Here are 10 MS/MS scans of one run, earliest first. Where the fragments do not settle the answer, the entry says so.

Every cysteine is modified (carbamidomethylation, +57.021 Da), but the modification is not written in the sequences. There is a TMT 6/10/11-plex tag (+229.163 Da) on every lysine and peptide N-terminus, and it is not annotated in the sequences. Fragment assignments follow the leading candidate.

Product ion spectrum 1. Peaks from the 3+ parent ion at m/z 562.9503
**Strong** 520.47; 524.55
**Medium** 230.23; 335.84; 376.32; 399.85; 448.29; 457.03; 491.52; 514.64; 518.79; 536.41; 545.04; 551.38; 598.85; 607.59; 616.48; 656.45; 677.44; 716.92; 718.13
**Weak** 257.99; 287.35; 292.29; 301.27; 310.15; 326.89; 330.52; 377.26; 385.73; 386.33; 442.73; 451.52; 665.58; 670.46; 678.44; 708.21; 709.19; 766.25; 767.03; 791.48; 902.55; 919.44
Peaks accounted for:
301.27	b3^2
335.84	b4-98^2
376.32	y1
377.26	y1 isotope
386.33	b1
399.85	b5-98^2
451.52	y5-18^2
457.03	b6-98^2
491.52	y2
598.85	b7^2
607.59	b8-98^2
656.45	b8^2
670.46	b4-98
677.44	y3
678.44	y3 isotope
791.48	y4
919.44	y5
Sequence: RQSS[+79.9663]QNWDK
P(correct): 0.55
Could also be: RQS[+79.9663]SQNWDK, probability 0.40
Localization is not certain.
Observed mass: 1685.829 Da

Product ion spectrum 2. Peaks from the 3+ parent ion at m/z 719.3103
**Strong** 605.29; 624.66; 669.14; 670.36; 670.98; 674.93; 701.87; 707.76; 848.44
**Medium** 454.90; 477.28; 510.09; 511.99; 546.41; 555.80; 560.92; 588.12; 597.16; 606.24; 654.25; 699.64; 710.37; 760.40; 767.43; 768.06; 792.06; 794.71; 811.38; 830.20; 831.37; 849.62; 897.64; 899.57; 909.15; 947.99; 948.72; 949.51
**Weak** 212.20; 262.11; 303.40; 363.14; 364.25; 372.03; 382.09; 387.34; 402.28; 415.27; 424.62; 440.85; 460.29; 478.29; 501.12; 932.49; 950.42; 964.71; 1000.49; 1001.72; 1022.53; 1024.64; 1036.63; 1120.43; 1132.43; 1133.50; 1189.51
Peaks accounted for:
262.11	y2
363.14	y3
364.25	y3 isotope
424.62	y8^2
460.29	y4-17
477.28	y4
478.29	y4 isotope
605.29	y5
624.66	y12^2
707.76	y13^2
767.43	b12-18^2
811.38	b5-98
848.44	y8
849.62	y8 isotope
897.64	b14^2
909.15	b5
932.49	y9-17
947.99	b15^2
1022.53	b7-98
1036.63	y10
1120.43	b7
Sequence: M[+15.9949]SDYS[+79.9663]PNSTGSVQNTSR
P(correct): 0.75
Could also be: M[+15.9949]S[+79.9663]DYSPNSTGSVQNTSR, probability 0.20
Localization is not certain.
Observed mass: 2154.909 Da

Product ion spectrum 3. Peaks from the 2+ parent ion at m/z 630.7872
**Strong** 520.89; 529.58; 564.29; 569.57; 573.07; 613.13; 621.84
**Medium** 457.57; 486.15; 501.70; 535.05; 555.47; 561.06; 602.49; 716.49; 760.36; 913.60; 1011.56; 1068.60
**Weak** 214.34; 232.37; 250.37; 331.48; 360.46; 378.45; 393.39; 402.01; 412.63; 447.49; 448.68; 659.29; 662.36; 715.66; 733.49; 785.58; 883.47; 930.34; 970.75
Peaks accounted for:
602.49	b4
621.84	precursor-18^2
659.29	y6
662.36	y7-98
716.49	b5
760.36	y7
785.58	b6-98
883.47	b6
913.60	b7-98
970.75	b8-98
1011.56	b7
1068.60	b8
Sequence: TGLTNS[+79.9663]QGSS
P(correct): 0.98
Modifications: phosphorylation on S6 | Precursor error: +0.1 ppm | Bond coverage: 6 of 9 | Observed mass: 1259.560 Da

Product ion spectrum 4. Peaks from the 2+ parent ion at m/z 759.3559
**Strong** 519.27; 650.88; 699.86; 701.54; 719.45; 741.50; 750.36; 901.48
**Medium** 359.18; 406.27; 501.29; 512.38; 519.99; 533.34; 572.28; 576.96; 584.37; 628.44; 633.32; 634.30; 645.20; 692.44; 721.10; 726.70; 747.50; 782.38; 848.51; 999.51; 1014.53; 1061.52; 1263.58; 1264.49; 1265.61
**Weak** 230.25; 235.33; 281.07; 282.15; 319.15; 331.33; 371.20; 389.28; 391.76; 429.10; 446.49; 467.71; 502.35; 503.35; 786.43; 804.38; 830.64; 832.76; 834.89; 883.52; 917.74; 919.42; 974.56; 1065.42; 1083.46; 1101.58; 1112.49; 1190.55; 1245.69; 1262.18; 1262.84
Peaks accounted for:
319.15	y3
331.33	a1
359.18	b1
389.28	y4-17
406.27	y4
501.29	y5-18
503.35	b3
519.27	y5
572.28	b4-98
747.50	y7
750.36	precursor-18^2
786.43	b6-98
830.64	y8-18
848.51	y8
901.48	b7-98
974.56	y10-98
999.51	b7
1014.53	b8-98
1061.52	y11-98
1101.58	b9-98
1112.49	b8
1245.69	b11-98
Sequence: ESGS[+79.9663]TLDLSGSR
P(correct): 0.90
Could also be: ESGST[+79.9663]LDLSGSR, probability 0.05
Localization is not certain.
Modifications: phosphorylation on S4 | Precursor error: -0.0 ppm | Bond coverage: 7 of 11 | Observed mass: 1516.697 Da

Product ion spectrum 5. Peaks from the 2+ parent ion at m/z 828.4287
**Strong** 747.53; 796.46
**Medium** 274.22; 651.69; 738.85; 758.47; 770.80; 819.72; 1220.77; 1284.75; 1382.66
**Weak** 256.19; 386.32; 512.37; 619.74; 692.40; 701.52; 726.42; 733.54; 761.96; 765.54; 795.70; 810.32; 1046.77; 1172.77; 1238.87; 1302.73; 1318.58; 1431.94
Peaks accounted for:
256.19	y2-18
274.22	y2
386.32	b1
512.37	b3-98
692.40	b11-98^2
796.46	b6-98
819.72	precursor-18^2
1172.77	y11-98
1284.75	b10-98
1382.66	b10
Sequence: RGS[+79.9663]NVALM[+15.9949]LDVR
P(correct): 0.90
Modifications: phosphorylation on S3 and oxidation on M8 | Precursor error: -0.0 ppm | Bond coverage: 2 of 11 | Observed mass: 1654.843 Da

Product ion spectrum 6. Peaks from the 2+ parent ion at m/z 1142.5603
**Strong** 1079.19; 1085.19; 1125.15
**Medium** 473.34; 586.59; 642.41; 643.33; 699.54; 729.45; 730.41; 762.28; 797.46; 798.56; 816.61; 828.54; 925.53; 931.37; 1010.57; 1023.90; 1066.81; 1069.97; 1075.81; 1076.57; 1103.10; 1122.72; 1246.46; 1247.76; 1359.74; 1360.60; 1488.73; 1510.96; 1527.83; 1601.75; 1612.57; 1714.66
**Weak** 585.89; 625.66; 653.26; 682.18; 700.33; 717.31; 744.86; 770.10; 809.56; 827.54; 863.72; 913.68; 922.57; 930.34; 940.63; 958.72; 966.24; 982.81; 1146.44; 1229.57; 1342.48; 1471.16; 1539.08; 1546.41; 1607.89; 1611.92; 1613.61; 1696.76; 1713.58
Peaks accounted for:
473.34	b3-98
642.41	y5
643.33	y5 isotope
699.54	b5-98
729.45	y6
797.46	b5
827.54	b6-98
925.53	b6
940.63	b7-98
1010.57	a7
1122.72	b8-17
1229.57	y11-17
1246.46	y11
1359.74	y12
1527.83	a12
Sequence: S[+79.9663]SSLIQLTSQNSSPNQQR
P(correct): 0.45
Could also be: SS[+79.9663]SLIQLTSQNSSPNQQR, probability 0.40; SSS[+79.9663]LIQLTSQNSSPNQQR, probability 0.10
Localization is not certain.
Observed mass: 2283.106 Da

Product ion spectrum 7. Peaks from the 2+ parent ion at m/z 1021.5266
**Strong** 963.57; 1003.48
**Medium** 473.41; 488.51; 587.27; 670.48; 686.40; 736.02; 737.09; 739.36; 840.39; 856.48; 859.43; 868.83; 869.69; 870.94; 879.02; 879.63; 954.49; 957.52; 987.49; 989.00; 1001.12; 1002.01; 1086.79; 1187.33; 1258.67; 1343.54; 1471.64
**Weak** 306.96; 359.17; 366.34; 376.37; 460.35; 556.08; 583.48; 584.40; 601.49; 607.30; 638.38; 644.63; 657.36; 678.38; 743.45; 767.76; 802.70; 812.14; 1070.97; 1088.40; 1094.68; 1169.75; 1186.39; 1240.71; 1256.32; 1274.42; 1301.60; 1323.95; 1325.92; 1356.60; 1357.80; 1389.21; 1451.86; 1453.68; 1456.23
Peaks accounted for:
460.35	a2
473.41	y2
583.48	y3-18
584.40	y3-17
587.27	b3
670.48	y4-98
686.40	b4
743.45	b5
856.48	b6
957.52	b7
987.49	y7-98
1088.40	y8-98
1258.67	y10-98
1343.54	b11-98
1356.60	y10
1471.64	b12-98
Sequence: EEVVGLTETSS[+79.9663]QPK
P(correct): 0.85
Could also be: EEVVGLTETS[+79.9663]SQPK, probability 0.10
Localization is not certain.
Modifications: phosphorylation on S11 | Precursor error: +0.0 ppm | Bond coverage: 6 of 13 | Observed mass: 2041.039 Da

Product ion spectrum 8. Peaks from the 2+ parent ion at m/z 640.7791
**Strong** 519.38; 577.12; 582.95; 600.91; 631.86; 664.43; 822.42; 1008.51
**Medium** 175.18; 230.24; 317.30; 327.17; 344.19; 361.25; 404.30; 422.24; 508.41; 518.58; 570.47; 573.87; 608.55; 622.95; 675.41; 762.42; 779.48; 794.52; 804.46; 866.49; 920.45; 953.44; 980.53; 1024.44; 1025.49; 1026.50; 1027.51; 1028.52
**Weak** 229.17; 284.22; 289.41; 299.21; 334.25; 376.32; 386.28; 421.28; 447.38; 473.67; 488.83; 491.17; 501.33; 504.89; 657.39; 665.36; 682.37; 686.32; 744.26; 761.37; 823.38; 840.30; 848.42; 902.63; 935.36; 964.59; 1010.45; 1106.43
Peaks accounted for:
175.18	y1
317.30	b1
344.19	y2-17
361.25	y2
376.32	a2
386.28	b2-18
404.30	b2
501.33	b3-18
508.41	y3
519.38	b3
631.86	precursor-18^2
664.43	y5-98
665.36	y5-98 isotope
675.41	b5-98
686.32	b4
762.42	y5
779.48	y6-98
822.42	b6-98
823.38	b6-98 isotope
866.49	y7-98
902.63	b6-18
920.45	b6
964.59	y7
1008.51	b7-98
1106.43	b7
Sequence: SSDS[+79.9663]SFWR
P(correct): 0.95
Could also be: SSDSS[+79.9663]FWR, probability 0.05
Localization is not certain.
Modifications: phosphorylation on S4 | Precursor error: -0.1 ppm | Bond coverage: 7 of 7 | Observed mass: 1279.544 Da

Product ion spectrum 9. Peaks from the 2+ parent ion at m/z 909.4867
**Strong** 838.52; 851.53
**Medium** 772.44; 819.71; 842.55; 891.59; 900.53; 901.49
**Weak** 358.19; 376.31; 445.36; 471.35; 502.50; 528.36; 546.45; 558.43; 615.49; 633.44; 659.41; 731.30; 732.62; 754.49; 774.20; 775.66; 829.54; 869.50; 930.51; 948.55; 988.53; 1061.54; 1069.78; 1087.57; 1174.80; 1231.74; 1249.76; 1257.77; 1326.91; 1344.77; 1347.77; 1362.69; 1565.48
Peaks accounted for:
358.19	b1
376.31	y1
445.36	y2-98
471.35	b2
546.45	y3-98
633.44	y4-98
659.41	b4
731.30	y4
754.49	b5-18
772.44	b5
901.49	b6
948.55	y7-98
988.53	b7
1061.54	y8-98
1087.57	b8
1174.80	b9
1249.76	y10-98
1344.77	b11-98
1362.69	y11-98
Sequence: QISTLESVSTS[+79.9663]K
P(correct): 0.75
Could also be: QISTLESVST[+79.9663]SK, probability 0.20
Localization is not certain.
Observed mass: 1816.959 Da

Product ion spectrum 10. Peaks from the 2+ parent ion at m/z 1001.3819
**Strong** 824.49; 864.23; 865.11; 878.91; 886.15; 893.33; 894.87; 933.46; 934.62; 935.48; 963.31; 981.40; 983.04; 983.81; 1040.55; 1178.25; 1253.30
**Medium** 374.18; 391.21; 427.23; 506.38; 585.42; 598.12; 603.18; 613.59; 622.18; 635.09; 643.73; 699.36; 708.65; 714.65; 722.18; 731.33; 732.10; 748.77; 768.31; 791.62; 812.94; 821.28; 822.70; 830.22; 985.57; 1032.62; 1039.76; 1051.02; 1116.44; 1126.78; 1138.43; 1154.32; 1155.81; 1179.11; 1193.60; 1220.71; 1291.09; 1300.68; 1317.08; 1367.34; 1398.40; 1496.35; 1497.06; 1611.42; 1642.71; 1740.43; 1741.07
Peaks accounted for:
374.18	y3-17
391.21	y3
598.12	b3
635.09	y5
732.10	y6-17
824.49	b5
864.23	y7
893.33	b6-98
963.31	a6
1040.55	b7-98
1138.43	b7
1178.25	y9
1179.11	y9 isotope
1253.30	b8
1291.09	y10
1367.34	b9
1398.40	b10-98
1496.35	b10
1611.42	b11
1642.71	b12-98
1740.43	b12
Sequence: NSS[+79.9663]LLS[+79.9663]FDNEDENE
P(correct): 0.50
Could also be: NS[+79.9663]SLLS[+79.9663]FDNEDENE, probability 0.45
Localization is not certain.
Observed mass: 2000.749 Da

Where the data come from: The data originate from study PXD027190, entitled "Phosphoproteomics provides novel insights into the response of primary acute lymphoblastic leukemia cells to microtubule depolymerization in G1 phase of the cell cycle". Biological source: Homo sapiens. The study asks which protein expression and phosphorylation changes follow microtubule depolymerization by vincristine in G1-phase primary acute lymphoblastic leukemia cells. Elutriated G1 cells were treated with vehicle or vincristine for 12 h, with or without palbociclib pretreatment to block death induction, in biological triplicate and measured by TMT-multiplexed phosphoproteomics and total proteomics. Cleaved with trypsin. Spectra from Orbitrap Fusion Lumos. Fragment masses are of low resolution, good to about 0.5 m/z.